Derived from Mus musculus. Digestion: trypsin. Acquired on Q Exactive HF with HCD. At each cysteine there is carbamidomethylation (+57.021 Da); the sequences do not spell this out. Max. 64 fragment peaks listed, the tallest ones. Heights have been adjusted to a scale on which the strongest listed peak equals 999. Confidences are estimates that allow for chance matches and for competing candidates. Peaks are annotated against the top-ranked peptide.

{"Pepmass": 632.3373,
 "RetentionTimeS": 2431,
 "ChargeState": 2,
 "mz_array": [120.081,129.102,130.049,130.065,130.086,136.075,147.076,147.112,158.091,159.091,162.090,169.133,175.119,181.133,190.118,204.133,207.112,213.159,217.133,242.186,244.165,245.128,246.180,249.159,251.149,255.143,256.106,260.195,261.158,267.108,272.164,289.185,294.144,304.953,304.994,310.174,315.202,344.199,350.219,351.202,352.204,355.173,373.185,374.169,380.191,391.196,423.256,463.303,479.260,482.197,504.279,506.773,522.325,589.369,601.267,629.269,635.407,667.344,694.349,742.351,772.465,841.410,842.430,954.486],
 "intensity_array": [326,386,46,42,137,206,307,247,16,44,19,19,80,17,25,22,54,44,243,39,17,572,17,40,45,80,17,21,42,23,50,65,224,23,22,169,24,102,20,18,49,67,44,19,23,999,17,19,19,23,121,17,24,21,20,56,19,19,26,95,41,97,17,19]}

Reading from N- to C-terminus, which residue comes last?
K, lysine.

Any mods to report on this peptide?
No, there is none to report.

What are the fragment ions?
147.112 [y1 +K]; 310.174 [y2 +Y]; 423.256 [y3 +I]; 522.325 [y4 +V]; 635.407 [y5 +L]; 772.465 [y6 +H]; 629.269 [b5]; 742.351 [b6 +L]; 841.410 [b7 +V]; 954.486 [b8 +I]; 129.102 [y1-H2O]; 130.086 [y1-NH3]; 506.773 [y8-NH3++]; 207.112 [a2]; 601.267 [a5]; 350.219 [int HLV]; 380.191 [int EHL]; 479.260 [int EHLV]; 482.197 [int SQEH]; 120.081 [Imm-F]; 136.075 [Imm-Y]

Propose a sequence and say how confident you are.
FSQEHLVIYK, probability 0.99